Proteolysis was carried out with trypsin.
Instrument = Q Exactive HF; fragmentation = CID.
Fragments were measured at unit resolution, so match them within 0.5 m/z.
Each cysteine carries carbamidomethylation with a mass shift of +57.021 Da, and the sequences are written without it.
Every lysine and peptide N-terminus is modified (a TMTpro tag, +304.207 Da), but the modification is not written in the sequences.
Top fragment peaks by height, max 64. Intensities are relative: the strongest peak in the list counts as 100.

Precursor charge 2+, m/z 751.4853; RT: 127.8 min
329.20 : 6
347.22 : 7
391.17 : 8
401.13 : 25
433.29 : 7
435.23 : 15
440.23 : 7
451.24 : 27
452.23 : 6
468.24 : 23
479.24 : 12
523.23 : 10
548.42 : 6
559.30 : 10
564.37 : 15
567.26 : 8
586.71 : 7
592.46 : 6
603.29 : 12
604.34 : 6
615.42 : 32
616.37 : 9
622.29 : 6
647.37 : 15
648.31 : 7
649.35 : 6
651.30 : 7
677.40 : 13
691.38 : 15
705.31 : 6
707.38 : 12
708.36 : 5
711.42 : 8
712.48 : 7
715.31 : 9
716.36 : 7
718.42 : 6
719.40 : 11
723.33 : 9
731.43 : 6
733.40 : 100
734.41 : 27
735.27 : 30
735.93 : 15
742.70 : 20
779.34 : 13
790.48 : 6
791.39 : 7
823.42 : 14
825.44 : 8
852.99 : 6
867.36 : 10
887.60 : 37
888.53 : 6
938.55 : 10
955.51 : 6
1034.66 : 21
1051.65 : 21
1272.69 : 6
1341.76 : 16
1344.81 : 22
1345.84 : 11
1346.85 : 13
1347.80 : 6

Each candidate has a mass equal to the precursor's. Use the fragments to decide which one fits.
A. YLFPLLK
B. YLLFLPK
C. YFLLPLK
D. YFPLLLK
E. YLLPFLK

Option: D; peptide: YFPLLLK.

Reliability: very strong
Ions assigned: {"y1-H2O": 433.29, "a1": 440.23, "y1": 451.24, "y1 13C": 452.23, "b1": 468.24, "y2": 564.37, "b2": 615.42, "b2 13C": 616.37, "y3": 677.40, "precursor-H2O++": 742.70, "y4": 790.48, "b4": 825.44, "y5": 887.60, "y5 13C": 888.53, "b5": 938.55, "y6": 1034.66, "b6": 1051.65}